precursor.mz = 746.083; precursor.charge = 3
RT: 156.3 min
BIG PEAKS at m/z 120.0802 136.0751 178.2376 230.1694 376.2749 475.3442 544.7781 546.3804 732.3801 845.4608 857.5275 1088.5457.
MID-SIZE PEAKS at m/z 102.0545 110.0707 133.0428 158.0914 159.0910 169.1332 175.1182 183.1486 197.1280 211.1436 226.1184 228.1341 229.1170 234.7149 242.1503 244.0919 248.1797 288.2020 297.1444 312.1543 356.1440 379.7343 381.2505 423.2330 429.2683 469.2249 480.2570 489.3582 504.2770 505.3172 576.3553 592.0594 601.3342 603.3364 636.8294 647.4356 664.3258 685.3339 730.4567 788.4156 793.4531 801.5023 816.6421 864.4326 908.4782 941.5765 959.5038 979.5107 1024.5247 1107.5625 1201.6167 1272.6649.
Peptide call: [+229.1629]-LEEMINELAVAM[+15.9949]TAVK[+229.1629], probability 0.99
Modified residues: a TMT 6/10/11-plex tag on the N-terminus, oxidation on M12 and a TMT 6/10/11-plex tag on K16
Molecular formula: C92[13C]8H172N20[15N]2O30S2
Theoretical neutral mass: 2235.2260 Da
Source protein: GOLD domain-containing protein (TMED2, A0ABI7ZMR5)
Position in protein: 137-152
Protein's organism: Felis catus
Residues whose order the peaks leave open: L1-E3, V10-T13
Assigned peaks: 102.05 imm(E); 230.17 intact tag; 242.15 internal-AVA; 376.27 y1; 475.34 y2; 546.38 y3; 601.33 b3; 732.38 b4; 801.50 y6-CH4SO; 845.46 b5; 959.50 b6; 1088.55 b7; 1201.62 b8; 1272.66 b9

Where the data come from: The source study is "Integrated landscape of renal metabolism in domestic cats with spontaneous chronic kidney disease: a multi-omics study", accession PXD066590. This one is from Felis catus. The sample: material: kidney cortex. Digest: trypsin. Data were collected on Orbitrap Fusion Lumos.